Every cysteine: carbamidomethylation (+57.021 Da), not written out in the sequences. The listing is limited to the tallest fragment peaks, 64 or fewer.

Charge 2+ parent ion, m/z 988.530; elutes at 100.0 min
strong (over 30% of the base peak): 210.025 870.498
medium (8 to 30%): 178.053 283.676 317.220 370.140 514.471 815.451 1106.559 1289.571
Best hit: ILTFEDCKVPITNQIGK
Confidence: 60%
Precursor neutral mass: 1975.045 Da
What each peak is: y(3) = 317.22 | y(8) = 870.50 | b(9) = 1106.56

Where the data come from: Taxon: Caenorhabditis elegans. Recorded for this sample: material: whole worms; extract: tryptic digest of worm lysate. Digestion of the proteins employed trypsin. Measurements were performed with Q Exactive as the instrument.